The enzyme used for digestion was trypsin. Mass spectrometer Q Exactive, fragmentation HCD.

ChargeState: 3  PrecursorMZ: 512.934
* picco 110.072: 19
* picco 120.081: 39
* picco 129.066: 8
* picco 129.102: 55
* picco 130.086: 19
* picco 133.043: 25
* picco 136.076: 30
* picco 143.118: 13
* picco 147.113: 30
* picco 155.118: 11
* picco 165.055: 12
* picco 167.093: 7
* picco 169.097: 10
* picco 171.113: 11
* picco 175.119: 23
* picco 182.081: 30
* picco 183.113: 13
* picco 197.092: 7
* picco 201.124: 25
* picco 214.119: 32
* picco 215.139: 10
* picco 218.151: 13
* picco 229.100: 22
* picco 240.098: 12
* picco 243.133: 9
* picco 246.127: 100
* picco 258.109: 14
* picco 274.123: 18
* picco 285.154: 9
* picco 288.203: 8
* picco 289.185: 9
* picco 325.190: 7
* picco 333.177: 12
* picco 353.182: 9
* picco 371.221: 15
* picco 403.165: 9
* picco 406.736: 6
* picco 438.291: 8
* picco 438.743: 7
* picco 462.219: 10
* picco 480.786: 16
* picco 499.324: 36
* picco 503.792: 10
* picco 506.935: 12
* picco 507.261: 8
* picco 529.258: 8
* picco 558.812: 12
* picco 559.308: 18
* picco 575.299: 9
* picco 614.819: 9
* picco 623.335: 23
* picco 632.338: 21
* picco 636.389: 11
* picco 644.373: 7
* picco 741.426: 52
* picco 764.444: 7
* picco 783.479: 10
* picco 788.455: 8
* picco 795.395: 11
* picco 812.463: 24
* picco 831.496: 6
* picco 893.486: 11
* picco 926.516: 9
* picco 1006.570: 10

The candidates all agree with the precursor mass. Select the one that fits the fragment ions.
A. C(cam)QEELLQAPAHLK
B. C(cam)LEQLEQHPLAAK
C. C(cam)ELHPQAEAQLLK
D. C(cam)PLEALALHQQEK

Chosen: B (C(cam)LEQLEQHPLAAK).

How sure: 0.99
Interpreted peaks: 110.072 [imm H] | 129.102 [y1-H2O] | 130.086 [y1-NH3] | 133.043 [a1] | 147.113 [y1] | 201.124 [y2-NH3] | 215.139 [LE-CO internal] | 218.151 [y2] | 240.098 [EQ-H2O internal] | 243.133 [LE internal] | 246.127 [a2] | 258.109 [EQ internal] | 274.123 [b2] | 289.185 [y3] | 403.165 [b3] | 499.324 [y5] | 503.792 [y9 2+] | 506.935 [parent-H2O 3+] | 507.261 [parent-NH3 3+] | 558.812 [y10-H2O 2+] | 559.308 [y10-NH3 2+] | 623.335 [y11-H2O 2+] | 632.338 [y11 2+] | 636.389 [y6] | 764.444 [y7] | 893.486 [y8] | 1006.570 [y9]